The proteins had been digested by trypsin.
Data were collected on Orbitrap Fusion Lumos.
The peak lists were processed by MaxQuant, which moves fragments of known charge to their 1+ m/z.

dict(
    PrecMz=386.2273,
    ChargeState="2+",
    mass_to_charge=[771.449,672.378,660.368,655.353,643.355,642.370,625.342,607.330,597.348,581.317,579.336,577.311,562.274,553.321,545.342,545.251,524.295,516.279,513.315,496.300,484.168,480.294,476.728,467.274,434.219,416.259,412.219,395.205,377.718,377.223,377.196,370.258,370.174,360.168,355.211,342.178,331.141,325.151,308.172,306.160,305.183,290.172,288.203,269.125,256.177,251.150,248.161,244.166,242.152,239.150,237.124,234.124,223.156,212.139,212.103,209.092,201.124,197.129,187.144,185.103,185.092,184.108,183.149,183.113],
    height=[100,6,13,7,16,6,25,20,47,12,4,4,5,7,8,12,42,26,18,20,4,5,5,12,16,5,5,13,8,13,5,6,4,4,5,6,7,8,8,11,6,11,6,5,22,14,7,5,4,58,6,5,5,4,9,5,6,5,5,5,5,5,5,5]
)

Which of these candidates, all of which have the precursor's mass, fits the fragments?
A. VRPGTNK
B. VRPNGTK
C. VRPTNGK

Result: B, VRPNGTK. Looking at matched b and y ions, we get 4 for A, 8 for B and 4 for C.

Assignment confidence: confident
Fragment matches:
248.161 y2 +TK
305.183 y3 +G
516.279 y5 +PN
672.378 y6 +R
256.177 b2 +VR
467.274 b4 +PN
524.295 b5 +G
625.342 b6 +T
655.353 y6-NH3
239.150 b2-NH3
607.330 b6-H2O
496.300 a5
597.348 a6
377.223 precursor-H2O^2
377.718 precursor-NH3^2
771.449 precursor
269.125 PNG internal
370.174 PNGT internal